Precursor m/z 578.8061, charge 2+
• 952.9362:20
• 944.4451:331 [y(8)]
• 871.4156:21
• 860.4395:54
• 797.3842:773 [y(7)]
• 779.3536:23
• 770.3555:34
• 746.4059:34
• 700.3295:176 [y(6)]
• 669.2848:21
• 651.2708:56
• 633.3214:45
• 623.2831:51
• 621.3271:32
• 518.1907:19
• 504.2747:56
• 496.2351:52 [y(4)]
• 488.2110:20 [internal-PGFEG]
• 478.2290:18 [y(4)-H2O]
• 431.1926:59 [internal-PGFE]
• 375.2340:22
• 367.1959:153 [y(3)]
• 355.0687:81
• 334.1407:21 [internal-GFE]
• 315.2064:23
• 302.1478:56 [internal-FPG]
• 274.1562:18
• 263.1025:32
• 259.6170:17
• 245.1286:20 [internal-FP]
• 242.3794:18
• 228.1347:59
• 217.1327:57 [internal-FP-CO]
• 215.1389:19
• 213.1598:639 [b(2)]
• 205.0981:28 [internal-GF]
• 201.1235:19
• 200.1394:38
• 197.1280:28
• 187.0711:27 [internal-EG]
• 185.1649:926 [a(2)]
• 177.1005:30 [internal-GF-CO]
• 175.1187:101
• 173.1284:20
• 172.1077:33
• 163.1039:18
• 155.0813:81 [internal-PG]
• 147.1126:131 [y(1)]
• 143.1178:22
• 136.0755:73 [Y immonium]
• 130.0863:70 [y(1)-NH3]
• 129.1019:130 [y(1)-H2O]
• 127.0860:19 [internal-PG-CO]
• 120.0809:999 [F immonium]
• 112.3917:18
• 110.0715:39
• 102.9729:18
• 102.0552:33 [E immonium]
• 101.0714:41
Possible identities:
* IVFPGFEGYK (very strong)
Molecular formula: C58H81N11O14; Precursor error: +1.0 ppm; Cleavages seen: 6 of 9; From protein: 3'-5' exonuclease DinG (dinG, P54394); Taxon: Bacillus subtilis; Stretches of unproven order: I1-V2, G5-F6, G8-Y9

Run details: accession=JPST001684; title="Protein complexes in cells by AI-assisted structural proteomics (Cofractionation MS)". Organism of origin: Bacillus subtilis subsp. subtilis str. 168. Protein cleavage by trypsin. Measurements were performed with Q Exactive as the instrument.